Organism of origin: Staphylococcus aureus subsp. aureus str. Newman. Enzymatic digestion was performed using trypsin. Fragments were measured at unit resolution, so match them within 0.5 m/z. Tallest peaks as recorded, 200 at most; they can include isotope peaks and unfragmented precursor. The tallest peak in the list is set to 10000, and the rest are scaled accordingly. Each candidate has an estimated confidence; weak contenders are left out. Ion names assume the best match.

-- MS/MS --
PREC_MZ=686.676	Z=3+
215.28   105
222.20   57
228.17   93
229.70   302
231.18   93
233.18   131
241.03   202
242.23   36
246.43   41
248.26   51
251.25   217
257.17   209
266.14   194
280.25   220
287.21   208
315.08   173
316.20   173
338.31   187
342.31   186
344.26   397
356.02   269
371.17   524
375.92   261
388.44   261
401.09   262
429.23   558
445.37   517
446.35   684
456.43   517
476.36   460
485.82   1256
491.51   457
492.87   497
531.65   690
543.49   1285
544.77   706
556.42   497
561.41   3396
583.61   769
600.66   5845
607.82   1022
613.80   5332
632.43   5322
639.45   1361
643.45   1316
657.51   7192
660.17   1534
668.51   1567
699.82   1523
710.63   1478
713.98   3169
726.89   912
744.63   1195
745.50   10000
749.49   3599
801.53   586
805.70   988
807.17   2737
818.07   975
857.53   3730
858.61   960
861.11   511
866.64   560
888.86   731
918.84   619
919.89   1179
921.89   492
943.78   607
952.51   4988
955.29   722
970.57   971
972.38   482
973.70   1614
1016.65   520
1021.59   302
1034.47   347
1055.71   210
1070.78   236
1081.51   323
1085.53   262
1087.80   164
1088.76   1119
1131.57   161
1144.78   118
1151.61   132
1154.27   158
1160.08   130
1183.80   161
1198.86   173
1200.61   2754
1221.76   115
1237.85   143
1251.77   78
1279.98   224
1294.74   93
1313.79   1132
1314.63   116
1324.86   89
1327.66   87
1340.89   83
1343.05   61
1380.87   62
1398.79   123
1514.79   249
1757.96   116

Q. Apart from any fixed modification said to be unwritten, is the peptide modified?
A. Yes, record a heavy SILAC label on R1 and a heavy SILAC label on K17.

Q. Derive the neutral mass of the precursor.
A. 2057.006 Da, from (m/z − 1.00728) × 3.

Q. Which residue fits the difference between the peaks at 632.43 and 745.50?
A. The interval measures 113.07 and matches leucine or isoleucine (L/I), residue mass 113.08.

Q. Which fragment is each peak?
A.
  446.35 y3 +YQK(+8)
  561.41 y4 +D
  632.43 y5 +A
  745.50 y6 +I
  858.61 y7 +I
  973.70 y8 +D
  1088.76 y9 +D
  544.77 y9(2+)
  710.63 y12(2+) +AFL
  639.45 b5
  356.02 b6(2+) +A
  857.53 b7 +F
  970.57 b8 +L
  485.82 b8(2+)
  1085.53 b9 +D
  1200.61 b10 +D
  1313.79 b11 +I
  657.51 b11(2+)
  713.98 b12(2+) +I
  749.49 b13(2+) +A
  807.17 b14(2+) +D
  952.51 b16(2+) +YQ
  543.49 b9(2+) or y4-H2O
  1314.63 b11 13C

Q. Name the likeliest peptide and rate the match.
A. R(+10)EEVDAFLDDIIADYQK(+8)
Probability: 99%

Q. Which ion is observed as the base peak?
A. The signal at m/z 745.50 corresponds to y6, namely the last 6 residues (IADYQK), charge 1+.

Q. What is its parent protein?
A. Cell cycle protein GpsB (gpsB, A6QGZ6), residues 28 to 44.